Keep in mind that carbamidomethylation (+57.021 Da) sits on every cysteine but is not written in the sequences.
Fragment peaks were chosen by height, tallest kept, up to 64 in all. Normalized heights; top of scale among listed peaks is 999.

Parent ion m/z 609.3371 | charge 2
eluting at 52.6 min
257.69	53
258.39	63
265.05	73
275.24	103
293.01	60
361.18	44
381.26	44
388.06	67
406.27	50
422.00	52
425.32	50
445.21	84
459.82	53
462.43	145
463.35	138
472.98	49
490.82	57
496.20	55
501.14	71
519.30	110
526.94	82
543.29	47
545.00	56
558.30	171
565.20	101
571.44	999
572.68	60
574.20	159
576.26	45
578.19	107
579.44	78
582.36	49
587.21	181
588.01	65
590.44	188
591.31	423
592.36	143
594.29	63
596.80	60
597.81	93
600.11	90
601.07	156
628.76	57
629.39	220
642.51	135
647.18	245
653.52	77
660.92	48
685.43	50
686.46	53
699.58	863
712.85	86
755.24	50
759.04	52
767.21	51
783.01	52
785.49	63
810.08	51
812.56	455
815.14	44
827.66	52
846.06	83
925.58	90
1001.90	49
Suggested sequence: EYLLGAPIWR
Reliability: 99%
Molecular formula: C59H88N14O14 | Mass error: -0.7 ppm | Explained intensity: 42% | Cleavages seen: 7 of 9 | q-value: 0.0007 | Residues whose order the peaks leave open: P7-I8, W9-R10
Annotated peaks: 275.24 [b2-H2O]; 361.18 [y2]; 406.27 [b3]; 519.30 [b4]; 545.00 [y9++]; 558.30 [b5-H2O]; 571.44 [y4]; 629.39 [b6-H2O]; 642.51 [y5]; 699.58 [y6]; 812.56 [y7]; 925.58 [y8]

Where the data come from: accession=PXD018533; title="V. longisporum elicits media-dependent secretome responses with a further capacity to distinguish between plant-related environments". Species: Verticillium longisporum. Supernatant proteins precipitated with TCA/acetone, separated by 12% SDS-PAGE, lanes cut into ten slices, in-gel trypsin digestion; C18 PepMap nano-LC with LTQ Velos Pro MS/MS; Proteome Discoverer Sequest/Mascot search, spectral counting. The sample: strain: Vl43; material: culture supernatant (exoproteome); medium: simulated xylem medium; time: 4 days in test medium after 4 days pre-culture. Proteolysis: trypsin. Instrument: LTQ Orbitrap Velos, CID. Fragment m/z values are accurate only to about 0.5.